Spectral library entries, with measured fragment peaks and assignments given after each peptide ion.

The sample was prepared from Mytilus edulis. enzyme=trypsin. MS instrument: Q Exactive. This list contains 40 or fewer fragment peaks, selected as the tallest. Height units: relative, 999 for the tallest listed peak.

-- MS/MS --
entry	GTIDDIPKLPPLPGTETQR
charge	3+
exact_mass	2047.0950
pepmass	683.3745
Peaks
mass=175.118, height=40 y1;
mass=200.139, height=70;
mass=201.123, height=41;
mass=226.154, height=195 int(PK);
mass=254.148, height=63 b3-H2O;
mass=272.172, height=85;
mass=308.195, height=37 int(LPP);
mass=339.238, height=101 int(IPK);
mass=344.144, height=56 int(IDD);
mass=385.692, height=80 y7-H2O 2+;
mass=394.698, height=207 y7 2+;
mass=404.225, height=72 y3;
mass=436.290, height=37 int(PKLP);
mass=484.199, height=54 b5-H2O;
mass=502.211, height=36 b5;
mass=533.278, height=52;
mass=533.331, height=50;
mass=548.293, height=194 y10 2+;
mass=569.290, height=37;
mass=577.367, height=38;
mass=597.287, height=48 b6-H2O;
mass=615.302, height=42 b6;
mass=618.432, height=37;
mass=634.313, height=89 y5;
mass=646.427, height=148 int(PKLPPL);
mass=673.315, height=41 y6-H2O;
mass=686.406, height=69;
mass=691.334, height=295 y6;
mass=747.412, height=51;
mass=770.379, height=37 y7-H2O;
mass=771.365, height=45 y7-NH3;
mass=788.387, height=999 y7;
mass=901.479, height=54 y8;
mass=935.514, height=37 b9-H2O;
mass=953.527, height=140 b9;
mass=998.522, height=152 y9;
mass=1050.573, height=37 b10;
mass=1095.577, height=357 y10;
mass=1208.669, height=39 y11;
mass=1260.701, height=60 b12
Posterior probability: 99%

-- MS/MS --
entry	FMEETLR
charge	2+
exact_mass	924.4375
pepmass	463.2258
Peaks
mass=70.066, height=119;
mass=72.081, height=204;
mass=74.060, height=22 imm(T);
mass=84.045, height=65 imm(E-H2O);
mass=84.081, height=127;
mass=86.097, height=337 imm(L/I);
mass=88.039, height=24;
mass=102.055, height=53 imm(E);
mass=104.053, height=82 imm(M);
mass=110.071, height=43;
mass=112.087, height=19 imm(R-NH3);
mass=120.080, height=999 imm(F);
mass=129.102, height=124;
mass=130.086, height=58;
mass=133.043, height=24;
mass=136.076, height=168;
mass=147.112, height=69;
mass=158.095, height=79;
mass=175.118, height=271 y1;
mass=187.143, height=23;
mass=191.117, height=71;
mass=201.122, height=20;
mass=203.117, height=559;
mass=219.112, height=60;
mass=226.154, height=19;
mass=251.120, height=260 a2;
mass=271.176, height=23 y2-NH3;
mass=310.175, height=40;
mass=342.130, height=20;
mass=389.249, height=90 y3;
mass=474.301, height=38;
mass=478.205, height=62;
mass=518.290, height=126 y4;
mass=603.344, height=21;
mass=607.245, height=54;
mass=629.326, height=71 y5-H2O;
mass=647.333, height=476 y5;
mass=706.315, height=58;
mass=750.411, height=20;
mass=778.370, height=184 y6
Posterior probability: 99%

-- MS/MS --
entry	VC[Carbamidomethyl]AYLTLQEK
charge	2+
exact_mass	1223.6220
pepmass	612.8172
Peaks
mass=86.096, height=999 imm(L/I);
mass=104.053, height=187;
mass=110.071, height=225;
mass=117.102, height=400;
mass=120.080, height=326;
mass=127.086, height=120;
mass=129.102, height=418 y1-H2O;
mass=130.086, height=139 y1-NH3;
mass=136.075, height=504 imm(Y);
mass=141.065, height=168;
mass=143.117, height=197;
mass=147.112, height=308 y1;
mass=159.075, height=130;
mass=169.096, height=179;
mass=172.114, height=194;
mass=175.118, height=222;
mass=187.070, height=120;
mass=187.143, height=132 int(LT-CO);
mass=215.137, height=234 int(LT);
mass=217.136, height=752;
mass=232.074, height=128 int(C[Carbamidomethyl]A);
mass=232.110, height=129 a2;
mass=240.133, height=158;
mass=243.079, height=138;
mass=245.131, height=308;
mass=260.104, height=248 b2;
mass=302.152, height=381;
mass=331.143, height=135 b3;
mass=386.202, height=197 y3-H2O;
mass=387.187, height=126 y3-NH3;
mass=395.138, height=139 int(C[Carbamidomethyl]AY);
mass=404.213, height=158 y3;
mass=499.291, height=125 y4-H2O;
mass=517.295, height=142 y4;
mass=618.347, height=234 y5;
mass=731.426, height=300 y6;
mass=760.419, height=587;
mass=894.494, height=296 y7;
mass=965.525, height=428 y8;
mass=980.487, height=176
Posterior probability: 99%